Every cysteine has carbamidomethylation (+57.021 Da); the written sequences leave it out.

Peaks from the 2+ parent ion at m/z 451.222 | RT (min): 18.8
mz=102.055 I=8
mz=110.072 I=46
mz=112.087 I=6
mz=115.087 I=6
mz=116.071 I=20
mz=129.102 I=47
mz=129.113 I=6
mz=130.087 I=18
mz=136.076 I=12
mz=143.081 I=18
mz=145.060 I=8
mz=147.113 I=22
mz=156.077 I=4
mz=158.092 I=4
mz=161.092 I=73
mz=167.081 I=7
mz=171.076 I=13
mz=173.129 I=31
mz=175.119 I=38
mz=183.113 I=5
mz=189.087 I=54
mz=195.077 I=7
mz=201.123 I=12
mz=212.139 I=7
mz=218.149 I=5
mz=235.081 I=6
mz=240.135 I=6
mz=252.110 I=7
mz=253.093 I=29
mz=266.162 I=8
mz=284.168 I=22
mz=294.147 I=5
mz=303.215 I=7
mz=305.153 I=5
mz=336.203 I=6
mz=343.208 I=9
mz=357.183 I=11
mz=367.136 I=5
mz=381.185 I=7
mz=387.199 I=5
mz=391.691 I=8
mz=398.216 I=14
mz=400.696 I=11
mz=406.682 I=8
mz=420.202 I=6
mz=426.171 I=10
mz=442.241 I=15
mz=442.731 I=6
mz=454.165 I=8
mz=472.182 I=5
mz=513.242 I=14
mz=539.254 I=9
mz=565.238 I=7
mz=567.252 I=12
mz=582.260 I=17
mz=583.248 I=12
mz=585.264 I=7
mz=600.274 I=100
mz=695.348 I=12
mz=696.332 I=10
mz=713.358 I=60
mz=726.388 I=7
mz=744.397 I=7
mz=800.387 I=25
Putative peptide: TSLSDNHK
Est. probability: 99%
Mods: none
Intensity explained: 67%
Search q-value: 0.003
Protein: m-AAA protease-interacting protein 1, mitochondrial (Maip1, Q8BHE8)
Location: 184-191
Residues the ladder does not order: none
Ion assignments:
mz=102.055 I=8 assignment=unknown
mz=110.072 I=46 assignment=imm. H
mz=112.087 I=6 assignment=unknown
mz=115.087 I=6 assignment=unknown
mz=116.071 I=20 assignment=unknown
mz=129.102 I=47 assignment=y1-H2O
mz=129.113 I=6 assignment=unknown
mz=130.087 I=18 assignment=y1-NH3
mz=136.076 I=12 assignment=unknown
mz=143.081 I=18 assignment=unknown
mz=145.060 I=8 assignment=unknown
mz=147.113 I=22 assignment=y1
mz=156.077 I=4 assignment=unknown
mz=158.092 I=4 assignment=unknown
mz=161.092 I=73 assignment=a2
mz=167.081 I=7 assignment=unknown
mz=171.076 I=13 assignment=b2-H2O
mz=173.129 I=31 assignment=int(SL-CO)
mz=175.119 I=38 assignment=unknown
mz=183.113 I=5 assignment=int(SL-H2O)
mz=189.087 I=54 assignment=b2
mz=195.077 I=7 assignment=unknown
mz=201.123 I=12 assignment=int(SL)
mz=212.139 I=7 assignment=unknown
mz=218.149 I=5 assignment=unknown
mz=235.081 I=6 assignment=unknown
mz=240.135 I=6 assignment=unknown
mz=252.110 I=7 assignment=int(NH)
mz=253.093 I=29 assignment=unknown
mz=266.162 I=8 assignment=y2-H2O
mz=284.168 I=22 assignment=y2
mz=294.147 I=5 assignment=unknown
mz=303.215 I=7 assignment=unknown
mz=305.153 I=5 assignment=unknown
mz=336.203 I=6 assignment=unknown
mz=343.208 I=9 assignment=unknown
mz=357.183 I=11 assignment=y6(2+)
mz=367.136 I=5 assignment=int(DNH)
mz=381.185 I=7 assignment=y3-NH3
mz=387.199 I=5 assignment=unknown
mz=391.691 I=8 assignment=y7-H2O(2+)
mz=398.216 I=14 assignment=y3
mz=400.696 I=11 assignment=y7(2+)
mz=406.682 I=8 assignment=unknown
mz=420.202 I=6 assignment=unknown
mz=426.171 I=10 assignment=unknown
mz=442.241 I=15 assignment=unknown
mz=442.731 I=6 assignment=unknown
mz=454.165 I=8 assignment=int(SDNH)
mz=472.182 I=5 assignment=unknown
mz=513.242 I=14 assignment=y4
mz=539.254 I=9 assignment=unknown
mz=565.238 I=7 assignment=unknown
mz=567.252 I=12 assignment=unknown
mz=582.260 I=17 assignment=y5-H2O
mz=583.248 I=12 assignment=y5-NH3
mz=585.264 I=7 assignment=unknown
mz=600.274 I=100 assignment=y5
mz=695.348 I=12 assignment=y6-H2O
mz=696.332 I=10 assignment=y6-NH3
mz=713.358 I=60 assignment=y6
mz=726.388 I=7 assignment=unknown
mz=744.397 I=7 assignment=unknown
mz=800.387 I=25 assignment=y7

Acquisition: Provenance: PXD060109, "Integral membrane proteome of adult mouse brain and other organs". The biological source of the sample is Mus musculus. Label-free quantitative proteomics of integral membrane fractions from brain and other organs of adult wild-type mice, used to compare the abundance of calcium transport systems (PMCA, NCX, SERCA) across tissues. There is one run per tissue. Protease for the digest: trypsin.